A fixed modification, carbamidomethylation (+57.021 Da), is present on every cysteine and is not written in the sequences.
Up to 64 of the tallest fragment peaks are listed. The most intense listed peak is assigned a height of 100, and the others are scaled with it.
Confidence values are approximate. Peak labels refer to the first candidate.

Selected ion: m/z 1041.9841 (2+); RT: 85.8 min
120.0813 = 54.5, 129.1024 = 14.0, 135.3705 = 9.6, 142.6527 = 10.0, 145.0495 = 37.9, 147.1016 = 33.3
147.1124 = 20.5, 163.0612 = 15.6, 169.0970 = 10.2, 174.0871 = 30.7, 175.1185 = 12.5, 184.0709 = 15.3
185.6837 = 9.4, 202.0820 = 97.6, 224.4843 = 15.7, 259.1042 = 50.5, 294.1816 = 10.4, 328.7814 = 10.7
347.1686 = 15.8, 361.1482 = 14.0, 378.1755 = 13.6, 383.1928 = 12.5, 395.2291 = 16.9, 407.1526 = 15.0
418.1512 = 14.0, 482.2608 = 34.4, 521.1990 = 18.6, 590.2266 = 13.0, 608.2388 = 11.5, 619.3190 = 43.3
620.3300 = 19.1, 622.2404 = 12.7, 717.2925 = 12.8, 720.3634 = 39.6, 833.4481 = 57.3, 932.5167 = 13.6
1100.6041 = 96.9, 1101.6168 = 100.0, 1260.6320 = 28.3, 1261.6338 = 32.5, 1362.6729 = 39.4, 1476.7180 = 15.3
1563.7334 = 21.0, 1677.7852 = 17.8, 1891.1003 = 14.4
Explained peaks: {"147.1124": "y1 +K", "294.1816": "y2 +F", "395.2291": "y3 +T", "482.2608": "y4 +S", "619.3190": "y5 +H", "720.3634": "y6 +T", "833.4481": "y7 +L", "932.5167": "y8 +V", "1100.6041": "y10 +PA", "1260.6320": "y11 +C", "1677.7852": "y15", "202.0820": "b2 +NS", "259.1042": "b3 +G", "521.1990": "b5 +FD", "608.2388": "b6 +S", "129.1024": "y1-H2O", "184.0709": "b2-H2O", "590.2266": "b6-H2O", "174.0871": "a2", "169.0970": "internal PA", "407.1526": "internal SGFD", "120.0813": "F immonium", "1101.6168": "y10 13C", "1261.6338": "y11 13C"}
Top hit: NSGFDSNTCPAVLTHSTFK [99%]
Formula: C89H135N25O31S
Calculated monoisotopic mass: 2081.9477 Da
Backbone bonds with an ion: 15 of 18
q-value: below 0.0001
Source protein: Uncharacterized protein (CHLRE_02g144450v5, A8J0T8)
Protein positions: 72-90
Protein's organism: Chlamydomonas reinhardtii
Residues the ladder does not order: N1-S2, N7-T8, P10-A11

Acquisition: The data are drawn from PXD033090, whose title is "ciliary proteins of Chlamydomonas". Biological source: Chlamydomonas reinhardtii. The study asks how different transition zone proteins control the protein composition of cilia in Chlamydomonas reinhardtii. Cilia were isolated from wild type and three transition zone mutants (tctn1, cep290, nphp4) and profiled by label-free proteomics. The sample: strain: 21gr (CC-1690, mt+); genotype: wild type; material: cilia. Digestion was done with trypsin. Note that the data were acquired on Q Exactive HF with HCD fragmentation.